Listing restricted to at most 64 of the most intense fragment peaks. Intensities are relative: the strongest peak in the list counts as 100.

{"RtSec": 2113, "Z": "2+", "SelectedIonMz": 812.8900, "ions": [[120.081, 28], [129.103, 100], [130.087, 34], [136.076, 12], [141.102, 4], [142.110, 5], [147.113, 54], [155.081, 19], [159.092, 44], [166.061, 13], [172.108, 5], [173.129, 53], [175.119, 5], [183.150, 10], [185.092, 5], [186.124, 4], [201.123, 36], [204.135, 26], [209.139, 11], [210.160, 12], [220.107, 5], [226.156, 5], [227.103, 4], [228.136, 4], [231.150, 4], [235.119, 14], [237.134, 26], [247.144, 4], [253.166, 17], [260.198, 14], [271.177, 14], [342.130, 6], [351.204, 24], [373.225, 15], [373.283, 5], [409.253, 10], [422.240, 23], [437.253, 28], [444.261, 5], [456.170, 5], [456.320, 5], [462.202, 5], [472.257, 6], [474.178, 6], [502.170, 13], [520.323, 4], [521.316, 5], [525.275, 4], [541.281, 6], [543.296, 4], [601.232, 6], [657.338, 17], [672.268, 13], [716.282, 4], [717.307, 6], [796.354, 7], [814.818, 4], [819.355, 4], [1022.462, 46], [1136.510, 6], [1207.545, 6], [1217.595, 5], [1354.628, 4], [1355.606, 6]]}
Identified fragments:
- 147.11: y1 +K
- 204.14: y2 +G
- 351.20: y3 +F
- 422.24: y4 +A
- 1022.46: y9
- 1136.51: y10 +N
- 1207.55: y11 +A
- 172.11: b1 +[Carbamyl]-K
- 271.18: b2 +V
- 129.10: y1-H2O
- 130.09: y1-NH3
- 186.12: y2-H2O
- 253.17: b2-H2O
- 472.26: b4-NH3
- 342.13: int. PED
- 456.17: int. NPED
- 601.23: int. PEDC[Carbamidomethyl]V
- 672.27: int. PEDC[Carbamidomethyl]VA
- 120.08: imm. F
Likeliest peptide: [Carbamyl]-KVFANPEDC[Carbamidomethyl]VAFGK
Conf.: secure, 99%
Modified residues: carbamylation on the N-terminus and carbamidomethylation on C9 | Calculated monoisotopic mass: 1623.7715 Da | Error: -3.7 ppm | Intensity explained: 47% | Protein's organism: Homo sapiens | Neutral mass: 1623.765 Da

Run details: Organism of origin: Homo sapiens. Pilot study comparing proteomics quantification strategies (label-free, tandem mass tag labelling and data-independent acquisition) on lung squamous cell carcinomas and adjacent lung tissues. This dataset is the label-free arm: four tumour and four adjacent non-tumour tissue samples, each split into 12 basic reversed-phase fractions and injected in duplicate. Recorded for this sample: material: lung tissue; clinical group: adjacent non-tumor lung; method: label-free LC-MS/MS, Q Exactive, basic reversed-phase fractionation; fraction: bRPLC fraction 03. Protein cleavage by trypsin. Fragmentation: HCD.